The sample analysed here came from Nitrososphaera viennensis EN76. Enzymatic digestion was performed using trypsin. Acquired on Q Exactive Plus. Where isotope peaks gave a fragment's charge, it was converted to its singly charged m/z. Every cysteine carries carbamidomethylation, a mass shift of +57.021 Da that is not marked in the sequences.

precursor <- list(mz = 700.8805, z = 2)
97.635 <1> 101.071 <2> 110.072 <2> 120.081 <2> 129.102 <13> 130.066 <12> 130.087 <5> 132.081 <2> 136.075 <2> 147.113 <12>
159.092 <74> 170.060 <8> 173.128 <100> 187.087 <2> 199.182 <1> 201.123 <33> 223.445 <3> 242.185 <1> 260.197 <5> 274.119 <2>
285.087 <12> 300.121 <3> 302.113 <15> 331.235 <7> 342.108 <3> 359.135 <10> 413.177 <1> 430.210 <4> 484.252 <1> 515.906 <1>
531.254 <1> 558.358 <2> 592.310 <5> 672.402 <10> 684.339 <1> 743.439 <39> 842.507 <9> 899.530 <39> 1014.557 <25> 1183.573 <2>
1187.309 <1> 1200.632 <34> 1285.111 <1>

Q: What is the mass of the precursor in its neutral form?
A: 1399.746 Da, from (m/z − 1.00728) × 2.

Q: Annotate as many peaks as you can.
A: 147.11 y1 +K; 260.20 y2 +L; 331.24 y3 +A; 558.36 y5 +NL; 672.40 y6 +N; 743.44 y7 +A; 842.51 y8 +V; 899.53 y9 +G; 1014.56 y10 +D; 1200.63 y11 +W; 201.12 b2 +TV; 129.10 y1-H2O; 130.09 y1-NH3; 242.19 y2-H2O; 592.31 y11-NH3²⁺; 173.13 a2; 274.12 internal WD-CO; 302.11 internal WD; 359.14 internal WDG; 159.09 W immonium

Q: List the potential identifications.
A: TVWDGVANNLALK
Match confidence: 0.99

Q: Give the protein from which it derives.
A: EVE domain-containing protein (NVIE_027790, A0A060HUE9), residues 28 to 40.

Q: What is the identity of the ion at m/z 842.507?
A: Peak at m/z 842.507, assigned y8: the last 8 residues (VANNLALK), charge 1+.

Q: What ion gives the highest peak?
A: m/z 173.128, ion a2, the first 2 residues (TV), charge 1+, minus CO.